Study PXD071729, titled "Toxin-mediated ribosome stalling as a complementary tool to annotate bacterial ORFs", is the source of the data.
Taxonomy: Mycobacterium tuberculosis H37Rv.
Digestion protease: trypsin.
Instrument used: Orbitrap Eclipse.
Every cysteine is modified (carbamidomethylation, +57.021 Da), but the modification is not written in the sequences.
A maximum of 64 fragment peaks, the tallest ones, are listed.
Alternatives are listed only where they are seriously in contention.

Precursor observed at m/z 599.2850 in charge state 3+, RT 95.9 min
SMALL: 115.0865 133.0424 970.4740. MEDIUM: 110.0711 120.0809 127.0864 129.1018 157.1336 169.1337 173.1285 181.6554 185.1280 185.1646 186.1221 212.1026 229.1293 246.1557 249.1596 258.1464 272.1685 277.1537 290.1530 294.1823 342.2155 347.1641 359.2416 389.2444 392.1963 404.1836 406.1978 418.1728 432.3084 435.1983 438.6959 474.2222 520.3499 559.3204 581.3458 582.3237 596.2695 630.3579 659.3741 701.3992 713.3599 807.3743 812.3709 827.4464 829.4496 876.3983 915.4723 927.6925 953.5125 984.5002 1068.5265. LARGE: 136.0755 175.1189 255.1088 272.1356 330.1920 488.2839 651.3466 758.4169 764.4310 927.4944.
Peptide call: TLHDEPNCAGAAAALER, probability 99%
Mods: only the fixed ones; Molecular formula: C73H118N24O27S; Precursor mass error: +0.7 ppm; Matched intensity: 21%; Protein: Ribosome-binding factor A (rbfA, P9WHJ7); Position in protein: 58-74; Neutral mass: 1794.833 Da; Order not fixed by the main ion series: T1-E5, A14-E16
Assigned peaks: y1 175.1189 | y4 488.2839 | y5 559.3204 | y6 630.3579 | y7 701.3992 | y8 758.4169 | y9 829.4496 | b5 596.2695 | b6^2 347.1641 | b7 807.3743 | b7^2 404.1836 | H immonium 110.0711 | C(cam) immonium 133.0424